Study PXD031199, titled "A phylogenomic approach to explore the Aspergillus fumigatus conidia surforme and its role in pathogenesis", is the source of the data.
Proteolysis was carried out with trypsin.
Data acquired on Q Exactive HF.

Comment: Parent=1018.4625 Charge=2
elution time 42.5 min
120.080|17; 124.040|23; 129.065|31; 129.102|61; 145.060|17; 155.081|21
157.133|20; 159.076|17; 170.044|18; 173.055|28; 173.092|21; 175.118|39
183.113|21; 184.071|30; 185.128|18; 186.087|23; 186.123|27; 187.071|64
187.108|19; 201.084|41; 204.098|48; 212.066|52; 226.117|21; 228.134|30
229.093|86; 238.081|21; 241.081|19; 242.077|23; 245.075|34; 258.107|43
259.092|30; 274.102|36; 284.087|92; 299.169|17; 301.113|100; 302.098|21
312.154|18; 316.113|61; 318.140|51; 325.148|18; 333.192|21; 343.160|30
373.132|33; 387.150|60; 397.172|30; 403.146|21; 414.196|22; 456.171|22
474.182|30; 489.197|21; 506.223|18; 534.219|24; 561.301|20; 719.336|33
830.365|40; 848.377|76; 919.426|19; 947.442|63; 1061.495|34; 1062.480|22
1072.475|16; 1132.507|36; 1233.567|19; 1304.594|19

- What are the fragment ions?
  y3-NH3 (301.113), internal GDE-H2O (284.087), b8 (848.377), y2-NH3 (187.071), b9 (947.442), internal GEE (316.113), b4 (387.150), y3 (318.140), y2 (204.098), b3 (258.107), b8-H2O (830.365), internal TGD (274.102), b10 (1061.495), b7 (719.336), internal GDEA (373.132), b2 (129.065), internal EVN (343.160), b5 (534.219), y2-H2O (186.087), y4-NH3 (414.196), internal TGDE (403.146), internal FGK (333.192), internal GDE (302.098), b12 (1233.567), a5 (506.223), internal EVN-H2O (325.148), internal AIN (299.169), imm. F (120.080)

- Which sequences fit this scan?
  AGEEFGKEVNATGDEAINNA (prob. 0.99)

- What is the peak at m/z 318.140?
  m/z 318.140 is labelled y3, which refers to the last 3 residues (NNA), charge 1+.

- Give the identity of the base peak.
  For m/z 301.113, the assignment is y3-NH3: the last 3 residues (NNA), charge 1+ after loss of ammonia.

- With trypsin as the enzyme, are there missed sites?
  Missed after K7; count 1.